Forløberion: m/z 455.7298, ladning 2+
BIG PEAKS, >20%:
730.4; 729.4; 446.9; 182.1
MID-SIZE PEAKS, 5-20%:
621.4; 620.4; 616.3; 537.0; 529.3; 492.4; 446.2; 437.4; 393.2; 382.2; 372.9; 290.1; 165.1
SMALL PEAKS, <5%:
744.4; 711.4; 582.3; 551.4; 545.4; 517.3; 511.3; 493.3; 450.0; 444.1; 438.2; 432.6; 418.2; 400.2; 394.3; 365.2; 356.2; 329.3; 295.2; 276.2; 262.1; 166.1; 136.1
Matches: {"KAEAESLY": "99%"}
Precursor mass error: +0.8 ppm
Protein: Keratin, type II cytoskeletal 1 (KRT1, P04264)
Residues: 366-373
Specificity: one end was not made by the enzyme
Residues whose order the peaks leave open: K1-E3
Identified fragments: 136.1 (Y immonium), 182.1 (y1), 295.2 (y2), 329.3 (b3), 382.2 (y3), 400.2 (b4), 446.9 (precursor-H2O(2+)), 529.3 (b5), 582.3 (y5), 616.3 (b6), 729.4 (b7), 730.4 (b7 isotope)

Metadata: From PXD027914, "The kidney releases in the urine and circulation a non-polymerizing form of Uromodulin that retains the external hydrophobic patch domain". The specimen is from Homo sapiens. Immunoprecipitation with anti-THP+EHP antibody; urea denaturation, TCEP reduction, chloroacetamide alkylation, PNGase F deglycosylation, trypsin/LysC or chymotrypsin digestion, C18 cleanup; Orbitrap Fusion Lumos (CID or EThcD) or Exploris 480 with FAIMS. Conditions of this sample: method: Orbitrap Fusion Lumos, chymotrypsin digest, CID. Proteolysis: chymotrypsin. Fragmentation mode: CID. MS2 resolution: low (0.5 m/z tolerance).